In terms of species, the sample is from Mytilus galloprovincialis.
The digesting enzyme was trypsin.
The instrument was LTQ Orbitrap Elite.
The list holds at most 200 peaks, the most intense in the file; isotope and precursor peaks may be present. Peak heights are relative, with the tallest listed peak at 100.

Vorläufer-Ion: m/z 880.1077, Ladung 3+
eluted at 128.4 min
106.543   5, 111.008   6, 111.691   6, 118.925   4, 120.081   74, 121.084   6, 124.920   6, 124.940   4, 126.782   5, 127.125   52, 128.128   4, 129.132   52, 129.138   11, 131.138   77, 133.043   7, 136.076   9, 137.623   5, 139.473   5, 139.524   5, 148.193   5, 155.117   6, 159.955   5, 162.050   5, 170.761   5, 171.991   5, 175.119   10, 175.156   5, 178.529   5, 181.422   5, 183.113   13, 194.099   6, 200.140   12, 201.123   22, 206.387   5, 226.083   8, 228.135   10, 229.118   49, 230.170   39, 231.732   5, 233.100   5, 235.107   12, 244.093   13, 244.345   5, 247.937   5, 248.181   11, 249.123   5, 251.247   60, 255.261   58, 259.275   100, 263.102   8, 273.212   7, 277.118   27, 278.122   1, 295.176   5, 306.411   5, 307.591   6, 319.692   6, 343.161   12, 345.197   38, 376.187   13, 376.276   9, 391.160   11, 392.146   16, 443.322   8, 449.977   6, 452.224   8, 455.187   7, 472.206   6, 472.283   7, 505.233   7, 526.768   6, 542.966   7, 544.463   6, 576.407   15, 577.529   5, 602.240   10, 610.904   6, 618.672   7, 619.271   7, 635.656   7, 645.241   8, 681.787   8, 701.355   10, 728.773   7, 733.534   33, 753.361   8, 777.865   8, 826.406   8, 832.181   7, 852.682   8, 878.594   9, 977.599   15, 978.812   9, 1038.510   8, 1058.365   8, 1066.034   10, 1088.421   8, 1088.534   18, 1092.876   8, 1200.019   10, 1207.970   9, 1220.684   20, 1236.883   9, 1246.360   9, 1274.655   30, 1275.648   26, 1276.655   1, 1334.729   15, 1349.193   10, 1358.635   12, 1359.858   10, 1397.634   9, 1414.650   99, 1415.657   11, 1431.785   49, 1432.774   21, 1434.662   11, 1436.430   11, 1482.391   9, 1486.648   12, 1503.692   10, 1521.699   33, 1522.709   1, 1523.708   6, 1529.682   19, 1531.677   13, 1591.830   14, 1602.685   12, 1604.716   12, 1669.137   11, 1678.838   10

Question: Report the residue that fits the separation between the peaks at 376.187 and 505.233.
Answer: It works out to 129.046, which fits glutamate (E) (residue mass 129.043).

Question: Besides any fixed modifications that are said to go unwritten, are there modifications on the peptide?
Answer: Yes, this peptide carries carbamidomethylation on C10, a TMT 6/10/11-plex tag on K17 and a TMT 6/10/11-plex tag on K18.

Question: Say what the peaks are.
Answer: {"376.276": "y(1) +K[TMT6plex]", "733.534": "y(2) +K[TMT6plex]", "977.599": "y(4) +ED", "1220.684": "y(6) +NE", "1334.729": "y(7) +N", "1431.785": "y(8) +P", "1591.830": "y(9) +C[Carbamidomethyl]", "1678.838": "y(10) +S", "229.118": "b(2) +ID", "376.187": "b(3) +F", "505.233": "b(4) +E", "619.271": "b(5) +N", "602.240": "b(5)-NH3", "201.123": "a(2)", "343.161": "internal-NID", "391.160": "internal-FEN", "392.146": "internal-DFE", "455.187": "internal-PNNE", "472.206": "internal-ENID", "120.081": "imm. F", "133.043": "imm. C(cam)", "230.170": "intact tag", "127.125": "tag reporter", "128.128": "tag reporter", "129.132": "tag reporter", "129.138": "tag reporter", "131.138": "tag reporter", "121.084": "imm. F iso1"}

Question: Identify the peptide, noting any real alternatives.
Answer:
1) IDFENIDISC[Carbamidomethyl]PNNEEDK[TMT6plex]K[TMT6plex] (confidence 99%)

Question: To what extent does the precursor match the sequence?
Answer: m/z calculated: 880.1072. Resulting error: +0.6 ppm.